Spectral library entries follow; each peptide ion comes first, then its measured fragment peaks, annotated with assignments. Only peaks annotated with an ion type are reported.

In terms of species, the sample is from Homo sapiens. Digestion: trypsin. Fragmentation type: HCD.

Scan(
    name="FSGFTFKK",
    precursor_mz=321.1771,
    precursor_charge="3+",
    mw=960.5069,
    peaks=[(117.07, 32, "internal SG-28"), (120.08, 999, "imm(F)"), (129.10, 176, "y1-18"), (130.09, 46, "y1-17"), (145.06, 34, "internal SG"), (147.11, 73, "y1"), (177.10, 72, "internal GF-28"), (205.10, 16, "internal GF"), (207.11, 24, "a2"), (221.13, 15, "internal FT-28"), (249.12, 11, "internal FT"), (275.21, 31, "y2"), (276.17, 32, "internal FK"), (292.13, 22, "b3"), (335.70, 22, "y5^2"), (355.21, 17, "y6-18^2"), (364.21, 36, "y6^2"), (407.73, 46, "y7^2"), (422.28, 33, "y3"), (523.32, 92, "y4"), (670.39, 32, "y5"), (727.41, 22, "y6")]
)
Confidence: firm

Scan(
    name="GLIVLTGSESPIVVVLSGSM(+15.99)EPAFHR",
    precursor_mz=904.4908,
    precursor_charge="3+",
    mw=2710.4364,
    peaks=[(143.12, 49, "a2"), (171.11, 118, "b2"), (175.12, 82, "y1"), (185.16, 145, "internal IV-28"), (213.16, 156, "internal IV"), (272.16, 62, "internal LTG"), (284.20, 999, "b3"), (312.18, 75, "y2"), (355.27, 59, "a4"), (383.26, 606, "b4"), (496.35, 117, "b5"), (597.40, 104, "b6"), (627.33, 214, "y5"), (877.95, 54, "y16^2"), (921.48, 105, "y17^2"), (986.00, 55, "y18^2"), (990.43, 69, "y8"), (1047.46, 266, "y9"), (1058.02, 143, "y20^2"), (1099.53, 125, "y21-18^2"), (1100.05, 111, "y21-17^2"), (1108.54, 313, "y21^2"), (1134.49, 470, "y10"), (1156.58, 95, "y22-17^2"), (1165.09, 164, "y22^2"), (1165.60, 305, "y22^2+i"), (1183.59, 112, "y11-64"), (1247.57, 432, "y11"), (1346.64, 378, "y12"), (1381.71, 86, "y13-64"), (1445.72, 329, "y13"), (1544.78, 127, "y14"), (1754.92, 96, "y16")]
)
Confidence: good